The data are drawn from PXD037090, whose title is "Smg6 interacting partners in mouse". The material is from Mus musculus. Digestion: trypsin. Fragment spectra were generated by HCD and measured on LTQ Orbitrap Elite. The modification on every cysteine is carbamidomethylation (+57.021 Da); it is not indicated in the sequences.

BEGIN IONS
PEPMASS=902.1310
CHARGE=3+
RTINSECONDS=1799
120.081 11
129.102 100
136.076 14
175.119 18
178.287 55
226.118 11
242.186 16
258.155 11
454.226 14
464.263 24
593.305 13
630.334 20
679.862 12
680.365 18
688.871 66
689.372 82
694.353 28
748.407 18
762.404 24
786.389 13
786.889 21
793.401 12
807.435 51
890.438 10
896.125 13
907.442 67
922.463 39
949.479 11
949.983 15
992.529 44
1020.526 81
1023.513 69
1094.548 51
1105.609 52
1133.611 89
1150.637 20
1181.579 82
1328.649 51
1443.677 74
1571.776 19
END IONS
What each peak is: 120.081 [F immonium]; 136.076 [Y immonium]; 175.119 [y1]; 242.186 [LK internal]; 258.155 [b2]; 454.226 [b9^2]; 464.263 [y4]; 593.305 [y5]; 630.334 [b6]; 679.862 [b13-18^2]; 680.365 [b13-18^2 M+1]; 688.871 [b13^2]; 689.372 [b13^2 M+1]; 694.353 [y6]; 762.404 [b14^2]; 786.389 [y14^2]; 786.889 [y14^2 M+1]; 793.401 [b7]; 807.435 [y7]; 896.125 [precursor-18^3]; 907.442 [b9]; 922.463 [y8]; 949.479 [b18^2]; 949.983 [b18^2 M+1]; 992.529 [a10]; 1020.526 [b10]; 1023.513 [y9]; 1094.548 [y10]; 1105.609 [a11]; 1133.611 [b11]; 1181.579 [y11]; 1328.649 [y12]; 1443.677 [y13]; 1571.776 [y14]
Top hit: RTPFGAYGGLLKDFSATDLTEFAAR 99%
Calculated mass: 2703.3657 Da
Precursor error: +2.0 ppm
Cleavages seen: 17 of 24
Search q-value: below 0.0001
Measured neutral mass: 2703.371 Da